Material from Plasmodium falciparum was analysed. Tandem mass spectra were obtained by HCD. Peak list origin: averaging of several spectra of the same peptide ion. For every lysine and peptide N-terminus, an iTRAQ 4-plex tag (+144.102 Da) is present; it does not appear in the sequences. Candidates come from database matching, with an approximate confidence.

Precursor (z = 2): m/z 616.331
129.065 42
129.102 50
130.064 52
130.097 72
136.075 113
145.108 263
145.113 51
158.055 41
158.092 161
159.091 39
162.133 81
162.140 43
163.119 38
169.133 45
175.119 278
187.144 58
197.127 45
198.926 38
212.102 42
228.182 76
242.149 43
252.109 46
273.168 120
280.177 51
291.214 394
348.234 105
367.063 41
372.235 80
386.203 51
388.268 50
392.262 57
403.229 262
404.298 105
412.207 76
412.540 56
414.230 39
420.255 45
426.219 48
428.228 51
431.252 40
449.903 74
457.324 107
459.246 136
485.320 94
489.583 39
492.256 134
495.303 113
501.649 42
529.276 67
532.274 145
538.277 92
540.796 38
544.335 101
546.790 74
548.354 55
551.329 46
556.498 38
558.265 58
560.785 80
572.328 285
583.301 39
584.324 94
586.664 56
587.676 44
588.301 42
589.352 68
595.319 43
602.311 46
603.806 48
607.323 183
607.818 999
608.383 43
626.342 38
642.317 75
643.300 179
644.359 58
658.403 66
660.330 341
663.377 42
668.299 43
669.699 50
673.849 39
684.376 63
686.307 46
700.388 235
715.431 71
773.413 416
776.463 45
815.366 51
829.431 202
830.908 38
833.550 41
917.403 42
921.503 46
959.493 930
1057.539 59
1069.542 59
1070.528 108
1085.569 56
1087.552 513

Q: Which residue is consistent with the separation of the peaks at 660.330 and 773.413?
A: That is a gap of 113.083, so it matches leucine or isoleucine (L/I) (residue mass 113.084).

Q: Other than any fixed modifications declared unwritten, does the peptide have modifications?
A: No modifications to list.

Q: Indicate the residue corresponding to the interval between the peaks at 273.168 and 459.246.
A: The gap is 186.078, which matches tryptophan (W), residue mass 186.079.

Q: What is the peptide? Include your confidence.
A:
* QWLQEIDR (confidence 0.99)

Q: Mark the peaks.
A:
145.108,intact tag
158.092,y1-NH3
159.091,Imm-W
175.119,y1
242.149,internal LQ
273.168,b1
386.203,y3-NH3
403.229,y3
428.228,internal WLQ
431.252,a2
459.246,b2
532.274,y4
544.335,a3
572.328,b3
607.323,parent-H2O++
607.818,parent-NH3++
642.317,y5-H2O
643.300,y5-NH3
660.330,y5
700.388,b4
773.413,y6
829.431,b5
959.493,y7
1057.539,b7

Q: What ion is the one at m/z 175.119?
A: That's y1 at m/z 175.119, in other words the last residue (R), charge 1+.

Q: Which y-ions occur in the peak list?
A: y1, y3, y4, y5, y6 and y7.